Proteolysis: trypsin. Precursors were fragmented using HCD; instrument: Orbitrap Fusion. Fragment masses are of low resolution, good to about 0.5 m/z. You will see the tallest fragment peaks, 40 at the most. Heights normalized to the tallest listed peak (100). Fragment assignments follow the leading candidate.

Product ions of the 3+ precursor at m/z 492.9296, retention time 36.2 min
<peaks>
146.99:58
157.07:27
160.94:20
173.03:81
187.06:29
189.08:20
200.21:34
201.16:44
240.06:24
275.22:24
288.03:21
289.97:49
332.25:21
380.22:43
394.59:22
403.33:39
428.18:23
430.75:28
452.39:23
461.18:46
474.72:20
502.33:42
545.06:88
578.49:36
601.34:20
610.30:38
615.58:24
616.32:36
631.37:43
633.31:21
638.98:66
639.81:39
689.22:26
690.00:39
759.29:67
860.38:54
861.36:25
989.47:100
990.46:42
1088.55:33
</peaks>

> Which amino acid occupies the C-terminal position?
Lysine (K).

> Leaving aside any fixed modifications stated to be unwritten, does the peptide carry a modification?
No modification to report.

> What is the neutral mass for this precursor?
Evaluating 3 × (m/z − 1.00728) gives 1475.767 Da.

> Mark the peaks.
146.99 y1
275.22 y2
461.18 y4
631.37 y6
759.29 y7
380.22 y7^2+
860.38 y8
430.75 y8^2+
989.47 y9
1088.55 y10
545.06 y10^2+
610.30 y11^2+
638.98 y12^2+
689.22 y13^2+
201.16 b2
452.39 b9^2+
601.34 y11-18^2+
240.06 b3-18
173.03 a2
861.36 y8 13C
990.46 y9 13C

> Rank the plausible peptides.
VTGMVETQGLGEKK - 99%

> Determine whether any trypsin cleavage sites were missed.
Count: 1. Location: after K13.